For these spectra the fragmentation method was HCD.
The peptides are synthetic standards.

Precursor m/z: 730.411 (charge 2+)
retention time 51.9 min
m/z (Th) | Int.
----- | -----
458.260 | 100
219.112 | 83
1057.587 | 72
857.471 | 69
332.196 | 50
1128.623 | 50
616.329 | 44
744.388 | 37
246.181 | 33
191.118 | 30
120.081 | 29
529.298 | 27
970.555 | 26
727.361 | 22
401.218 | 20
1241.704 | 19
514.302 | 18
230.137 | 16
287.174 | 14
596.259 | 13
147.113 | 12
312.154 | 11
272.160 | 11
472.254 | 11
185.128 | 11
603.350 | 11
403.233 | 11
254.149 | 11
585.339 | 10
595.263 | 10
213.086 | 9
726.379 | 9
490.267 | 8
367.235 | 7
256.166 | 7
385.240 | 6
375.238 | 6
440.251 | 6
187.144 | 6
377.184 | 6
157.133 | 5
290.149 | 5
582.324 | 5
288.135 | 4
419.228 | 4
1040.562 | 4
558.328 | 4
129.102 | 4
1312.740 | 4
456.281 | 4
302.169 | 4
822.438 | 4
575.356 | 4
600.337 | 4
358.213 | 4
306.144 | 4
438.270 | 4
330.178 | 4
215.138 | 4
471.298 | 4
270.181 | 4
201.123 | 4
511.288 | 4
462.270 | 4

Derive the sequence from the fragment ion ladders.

A neutral mass of 1458.807 Da follows from the precursor at m/z 730.411 with charge 2+.

y-ion series, C-terminus onward, starting at 19.018 (water plus a proton):
y1 147.113: +128.095 = K
y2 246.181: +99.068 = V
y4 458.260: +212.079 = a gap that fits D + P (order open)
y5 529.298: +71.038 = A
y6 616.329: +87.031 = S
y7 744.388: +128.059 = Q
y8 857.471: +113.083 = L/I
y9 970.555: +113.084 = L/I
y10 1057.587: +87.032 = S
y11 1128.623: +71.036 = A
y12 1241.704: +113.081 = L/I
y13 1312.740: +71.036 = A
Going from the last y ion to the whole peptide (MH+): 147.07 = F

b-ion series, N-terminus onward, starting at 1.007 (a proton):
b2 219.112: +218.105 = a gap that fits A + F (order open)
b3 332.196: +113.084 = L/I
b4 403.233: +71.037 = A
b5 490.267: +87.034 = S
b6 603.350: +113.083 = L/I

Combined: FALASLLQSA<212.079>VK. These steps give only the mass of each gap. Any L could be I.

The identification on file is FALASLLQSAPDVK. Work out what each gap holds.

Gap 212.079 -> PD (212.080)
The peptide's calculated mass is 1458.808 Da.

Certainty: 0.99
Assignments: {"120.081": "imm. F", "129.102": "y1-H2O", "147.113": "y1", "157.133": "internal AL-CO", "185.128": "internal AL", "191.118": "a2", "201.123": "internal SL", "213.086": "internal PD", "219.112": "b2", "246.181": "y2", "254.149": "internal LAS-H2O", "256.166": "internal ALA", "272.160": "internal LAS", "312.154": "internal PDV", "332.196": "b3", "375.238": "a4", "403.233": "b4", "440.251": "y4-H2O", "458.260": "y4", "462.270": "a5", "472.254": "b5-H2O", "490.267": "b5", "511.288": "y5-H2O", "529.298": "y5", "575.356": "a6", "585.339": "b6-H2O", "603.350": "b6", "616.329": "y6", "726.379": "y7-H2O", "727.361": "y7-NH3", "744.388": "y7", "857.471": "y8", "970.555": "y9", "1040.562": "y10-NH3", "1057.587": "y10", "1128.623": "y11", "1241.704": "y12", "1312.740": "y13"}